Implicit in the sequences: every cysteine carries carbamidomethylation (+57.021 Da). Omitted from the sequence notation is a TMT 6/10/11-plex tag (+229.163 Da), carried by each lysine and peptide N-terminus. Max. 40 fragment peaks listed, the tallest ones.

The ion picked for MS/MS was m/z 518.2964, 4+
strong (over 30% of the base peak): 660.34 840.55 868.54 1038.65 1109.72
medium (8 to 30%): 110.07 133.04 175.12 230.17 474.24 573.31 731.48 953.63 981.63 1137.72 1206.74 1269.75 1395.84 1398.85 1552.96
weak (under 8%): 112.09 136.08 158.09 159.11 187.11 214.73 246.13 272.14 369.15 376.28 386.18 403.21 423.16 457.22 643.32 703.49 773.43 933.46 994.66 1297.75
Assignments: 868.54 [b4], 1038.65 [b6], 1109.72 [a7], 840.55 [a4], 660.34 [y6], 731.48 [b3], 1137.72 [b7], 474.24 [y4], 230.17 [intact tag], 981.63 [b5], 110.07 [immonium H], 1269.75 [a8], 953.63 [a5], 573.31 [y5], 133.04 [immonium C(cam)], 175.12 [y1], 773.43 [y7], 1297.75 [b8], 703.49 [a3], 272.14 [y2-NH3], 159.11 [internal-SV-CO], 933.46 [y8], 403.21 [y3], 386.18 [y3-NH3], 158.09 [y1-NH3], 457.22 [y4-NH3], 187.11 [internal-SV], 112.09 [immonium R-NH3], 643.32 [y6-NH3]
Sequence: SGKHIGVCISVANNR
Certainty: confident, 99%
Alternatives: nothing close
Precursor mass error: -0.2 ppm; Explained intensity: 86%; Precursor neutral mass: 2069.156 Da; Residues whose order the peaks leave open: S1-K3

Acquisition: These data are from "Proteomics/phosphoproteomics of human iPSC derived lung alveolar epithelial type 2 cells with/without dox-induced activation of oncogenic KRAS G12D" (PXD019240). The sample material stems from Homo sapiens. Conditions of this sample: strain: iPSC line with NKX2-1 GFP and SFTPC tdTomato reporters; material: iPSC-derived alveolar epithelial type 2 cells; genotype: doxycycline-inducible KRAS G12D in AAVS1; extract: whole proteome; tmt mix: doxycycline vs vehicle. The proteins were cleaved with trypsin. Mass spectrometer used: Q Exactive HF-X. Charge deconvolution was applied to those fragments whose charge was readable.